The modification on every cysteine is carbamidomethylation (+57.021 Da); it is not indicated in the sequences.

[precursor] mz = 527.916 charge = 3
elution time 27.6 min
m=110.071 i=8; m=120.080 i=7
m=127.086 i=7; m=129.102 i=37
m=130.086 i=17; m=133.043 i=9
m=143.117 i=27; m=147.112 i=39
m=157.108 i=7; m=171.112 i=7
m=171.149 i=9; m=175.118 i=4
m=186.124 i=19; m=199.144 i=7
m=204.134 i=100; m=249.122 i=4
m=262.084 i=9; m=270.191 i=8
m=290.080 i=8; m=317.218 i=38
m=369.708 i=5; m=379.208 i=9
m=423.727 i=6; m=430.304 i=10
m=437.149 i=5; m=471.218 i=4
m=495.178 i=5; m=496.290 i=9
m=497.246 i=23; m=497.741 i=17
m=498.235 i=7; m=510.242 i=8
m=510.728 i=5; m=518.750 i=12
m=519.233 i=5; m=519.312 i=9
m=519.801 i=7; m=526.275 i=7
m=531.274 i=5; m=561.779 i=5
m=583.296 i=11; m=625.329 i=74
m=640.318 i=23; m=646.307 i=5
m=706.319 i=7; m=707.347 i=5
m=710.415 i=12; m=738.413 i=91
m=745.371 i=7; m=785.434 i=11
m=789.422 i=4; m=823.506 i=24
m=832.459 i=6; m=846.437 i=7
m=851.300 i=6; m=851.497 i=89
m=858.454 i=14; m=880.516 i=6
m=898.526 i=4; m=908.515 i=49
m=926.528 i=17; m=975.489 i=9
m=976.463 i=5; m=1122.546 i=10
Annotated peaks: y1 = 147.112, y7 = 789.422, y8 = 846.437, y8++ = 423.727, y9 = 975.489, y10 = 1122.546, y10++ = 561.779, y12++ = 706.319, b2 = 171.112, y1-H2O = 129.102, y1-NH3 = 130.086, a2 = 143.117, imm H = 110.071, imm F = 120.080, imm C(cam) = 133.043
Call: AVCEFEGGHLATYK
Confidence in the match: very likely
Runners-up: n/a
Modifications: only the fixed ones; Molecular formula: C70H104N18O22S; Intensity explained: 19%; Bonds covered: 6 of 13; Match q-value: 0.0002; Protein match: Tumor necrosis factor-inducible gene 6 protein (TNFAIP6, P98066); Location: 56-69; Protein's organism: Homo sapiens
Apparently also in the isolation window: RIPEEILGK/2 at m/z 527.82, with y2 = 204.134, b2 = 270.191, y3 = 317.218, y4 = 430.304, b5 = 625.329, b6 = 738.413, y7 = 785.434, b7 = 851.497, y8 = 898.526, b8 = 908.515

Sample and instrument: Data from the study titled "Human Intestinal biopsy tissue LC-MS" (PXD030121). The sample originates from Homo sapiens. Biopsy ground in liquid nitrogen, TCA/acetone precipitation, urea solubilisation, reduction/alkylation, trypsin digestion; EASY-nLC 1200 nanoflow LC, Orbitrap Exploris 480, label-free. Digest: trypsin. The instrument was Orbitrap Exploris 480, and the fragmentation method was HCD.